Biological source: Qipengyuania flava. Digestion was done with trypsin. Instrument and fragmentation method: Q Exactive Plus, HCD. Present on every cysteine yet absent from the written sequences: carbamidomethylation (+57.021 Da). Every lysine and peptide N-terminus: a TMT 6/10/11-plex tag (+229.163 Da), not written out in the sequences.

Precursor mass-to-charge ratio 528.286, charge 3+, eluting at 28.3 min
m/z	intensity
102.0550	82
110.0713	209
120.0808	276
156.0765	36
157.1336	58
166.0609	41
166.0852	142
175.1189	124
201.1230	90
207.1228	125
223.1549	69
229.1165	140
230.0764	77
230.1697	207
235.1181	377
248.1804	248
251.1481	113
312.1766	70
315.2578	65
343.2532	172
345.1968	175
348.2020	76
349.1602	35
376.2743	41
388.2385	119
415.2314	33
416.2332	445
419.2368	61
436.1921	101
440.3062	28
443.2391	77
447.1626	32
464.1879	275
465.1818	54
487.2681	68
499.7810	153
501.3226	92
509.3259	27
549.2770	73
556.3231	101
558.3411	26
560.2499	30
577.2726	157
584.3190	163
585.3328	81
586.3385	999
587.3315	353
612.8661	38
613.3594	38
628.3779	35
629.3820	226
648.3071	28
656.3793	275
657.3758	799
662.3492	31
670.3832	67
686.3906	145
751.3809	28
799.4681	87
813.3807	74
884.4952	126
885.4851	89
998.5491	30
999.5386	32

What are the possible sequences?
DALGALDNPHIAF - 0.99

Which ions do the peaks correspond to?
mz,ion
166.0852,y1
487.2681,y4
584.3190,y5
813.3807,y7
345.1968,b1
416.2332,b2
586.3385,b4
657.3758,b5
885.4851,b7
999.5386,b8
388.2385,a2
501.3226,a3
558.3411,a4
629.3820,a5
201.1230,internal LD-CO
207.1228,internal PH-CO
223.1549,internal HI-CO
229.1165,internal LD
230.0764,internal DN
235.1181,internal PH
251.1481,internal HI
348.2020,internal PHI
349.1602,internal NPH
419.2368,internal PHIA
464.1879,internal DNPH
110.0713,imm. H
120.0808,imm. F
230.1697,whole tag